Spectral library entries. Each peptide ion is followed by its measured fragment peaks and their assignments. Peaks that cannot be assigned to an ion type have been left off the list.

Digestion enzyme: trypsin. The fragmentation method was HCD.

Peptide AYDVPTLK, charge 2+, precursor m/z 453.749
#1 129.103 = 26 (y1-H2O)
#2 130.087 = 11 (y1-NH3)
#3 136.076 = 100 (immonium Y)
#4 147.113 = 16 (y1)
#5 171.113 = 4 (internal PT-CO)
#6 181.098 = 8 (internal PT-H2O)
#7 187.108 = 3 (internal DV-CO)
#8 187.145 = 3 (internal TL-CO)
#9 197.128 = 4 (internal VP)
#10 199.108 = 9 (internal PT)
#11 207.113 = 58 (a2)
#12 215.104 = 2 (internal DV)
#13 215.139 = 4 (internal TL)
#14 235.109 = 10 (b2)
#15 260.197 = 11 (y2)
#16 279.099 = 6 (internal YD)
#17 312.193 = 4 (internal PTL)
#18 350.135 = 7 (b3)
#19 361.244 = 4 (y3)
#20 440.288 = 7 (y4-H2O)
#21 458.299 = 41 (y4)
#22 557.368 = 11 (y5)
#23 672.396 = 22 (y6)
#24 835.457 = 3 (y7)
Posterior probability: 0.99

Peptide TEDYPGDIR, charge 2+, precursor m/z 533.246
#1 112.087 = 2 (immonium R-NH3)
#2 136.076 = 100 (immonium Y)
#3 158.093 = 4 (y1-NH3)
#4 175.119 = 22 (y1)
#5 203.103 = 24 (a2)
#6 213.087 = 3 (b2-H2O)
#7 231.098 = 12 (b2)
#8 245.077 = 4 (internal ED)
#9 270.108 = 3 (internal PGD)
#10 271.177 = 7 (y2-NH3)
#11 279.157 = 3 (y5²⁺)
#12 288.203 = 37 (y2)
#13 328.115 = 2 (b3-H2O)
#14 346.125 = 15 (b3)
#15 460.256 = 2 (y4)
#16 540.279 = 3 (y5-NH3)
#17 557.305 = 23 (y5)
#18 720.368 = 12 (y6)
#19 835.396 = 14 (y7)
Posterior probability: 0.99